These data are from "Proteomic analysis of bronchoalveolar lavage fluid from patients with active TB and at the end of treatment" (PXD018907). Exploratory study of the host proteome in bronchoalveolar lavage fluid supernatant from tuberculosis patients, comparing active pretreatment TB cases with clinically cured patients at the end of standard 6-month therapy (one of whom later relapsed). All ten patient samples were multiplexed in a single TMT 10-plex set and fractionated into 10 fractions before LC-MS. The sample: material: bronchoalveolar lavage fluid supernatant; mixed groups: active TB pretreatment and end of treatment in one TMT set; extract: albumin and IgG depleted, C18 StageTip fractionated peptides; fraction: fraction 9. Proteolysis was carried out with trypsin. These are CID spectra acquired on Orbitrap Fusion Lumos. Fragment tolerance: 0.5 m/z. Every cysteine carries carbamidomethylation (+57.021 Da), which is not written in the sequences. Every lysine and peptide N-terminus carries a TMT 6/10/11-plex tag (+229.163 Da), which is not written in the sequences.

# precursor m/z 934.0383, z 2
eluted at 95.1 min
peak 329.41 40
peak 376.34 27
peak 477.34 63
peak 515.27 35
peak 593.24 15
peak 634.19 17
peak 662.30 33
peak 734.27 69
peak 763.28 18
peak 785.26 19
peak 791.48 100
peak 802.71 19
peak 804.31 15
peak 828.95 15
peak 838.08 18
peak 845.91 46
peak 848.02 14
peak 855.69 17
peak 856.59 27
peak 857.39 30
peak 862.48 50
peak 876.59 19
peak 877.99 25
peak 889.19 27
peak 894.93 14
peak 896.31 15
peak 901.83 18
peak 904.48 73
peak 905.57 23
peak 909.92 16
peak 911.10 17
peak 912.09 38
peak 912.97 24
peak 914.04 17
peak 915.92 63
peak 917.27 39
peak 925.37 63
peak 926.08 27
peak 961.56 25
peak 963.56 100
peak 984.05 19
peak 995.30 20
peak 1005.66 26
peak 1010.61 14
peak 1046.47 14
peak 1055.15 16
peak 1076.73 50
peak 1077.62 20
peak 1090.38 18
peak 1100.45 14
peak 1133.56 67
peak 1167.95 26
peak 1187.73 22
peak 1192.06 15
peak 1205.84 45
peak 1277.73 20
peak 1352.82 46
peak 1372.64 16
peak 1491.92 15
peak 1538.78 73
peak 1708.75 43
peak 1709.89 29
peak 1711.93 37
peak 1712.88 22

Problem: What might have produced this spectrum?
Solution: VWFELTQGSITK
P(correct): 99%

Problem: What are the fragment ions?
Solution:
329.41 → b(1)
376.34 → y(1)
477.34 → y(2)
515.27 → b(2)
634.19 → a(3)
662.30 → b(3)
734.27 → y(5)
763.28 → a(4)
791.48 → b(4)
862.48 → y(6)
876.59 → a(5)
904.48 → b(5)
905.57 → b(5) 13C
925.37 → precursor-H2O^2
963.56 → y(7)
1005.66 → b(6)
1076.73 → y(8)
1077.62 → y(8) 13C
1133.56 → b(7)
1187.73 → y(9)-H2O
1205.84 → y(9)
1277.73 → b(9)
1352.82 → y(10)
1372.64 → b(10)-H2O
1491.92 → b(11)
1538.78 → y(11)

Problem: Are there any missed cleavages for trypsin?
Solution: Zero missed sites.

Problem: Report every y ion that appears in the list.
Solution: y1, y2, y5, y6, y7, y8, y9, y10 and y11.

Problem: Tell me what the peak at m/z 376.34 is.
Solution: m/z 376.34 is y(1): the last residue (K), charge 1+.

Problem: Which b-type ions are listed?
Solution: b1, b2, b3, b4, b5, b6, b7, b9 and b11.